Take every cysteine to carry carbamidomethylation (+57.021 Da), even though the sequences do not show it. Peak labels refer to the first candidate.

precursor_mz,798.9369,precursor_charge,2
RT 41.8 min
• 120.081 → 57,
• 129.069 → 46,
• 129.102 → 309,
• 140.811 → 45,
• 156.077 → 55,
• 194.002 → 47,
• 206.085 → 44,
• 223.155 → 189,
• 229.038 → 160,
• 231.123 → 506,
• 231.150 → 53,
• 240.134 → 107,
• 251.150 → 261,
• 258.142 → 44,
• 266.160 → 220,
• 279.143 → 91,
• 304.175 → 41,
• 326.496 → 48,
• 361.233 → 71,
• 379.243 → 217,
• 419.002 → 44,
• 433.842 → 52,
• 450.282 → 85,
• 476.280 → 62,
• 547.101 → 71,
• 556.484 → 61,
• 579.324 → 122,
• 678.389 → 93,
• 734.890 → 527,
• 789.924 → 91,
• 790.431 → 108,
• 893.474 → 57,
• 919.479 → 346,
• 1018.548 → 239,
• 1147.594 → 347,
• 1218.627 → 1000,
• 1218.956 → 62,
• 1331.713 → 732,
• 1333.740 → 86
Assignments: 476.280 = y4; 919.479 = y8; 1018.548 = y9 +V; 1147.594 = y10 +E; 1218.627 = y11 +A; 1331.713 = y12 +I; 734.890 = y13 2+ +H; 266.160 = b2 +KH; 379.243 = b3 +I; 450.282 = b4 +A; 579.324 = b5 +E; 678.389 = b6 +V; 893.474 = b8 +SQ; 361.233 = b3-H2O; 789.924 = prec-H2O 2+; 223.155 = int. HI-CO; 251.150 = int. HI; 790.431 = prec-H2O 2+ isotope
Interpretation: KHIAEVSQEVTRSL, firm, 99%
Modifications: none
Formula: C68H117N21O23
Theoretical neutral mass: 1595.8631 Da
Error: -2.4 ppm
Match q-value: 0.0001
Protein: Syntaxin-binding protein 1 (STXBP1, P61764)

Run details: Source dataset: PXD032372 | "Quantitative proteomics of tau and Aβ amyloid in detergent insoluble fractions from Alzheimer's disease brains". organism=Homo sapiens. The protease used was Lys-N. The instrument in this experiment was Orbitrap Eclipse; ions were fragmented by HCD.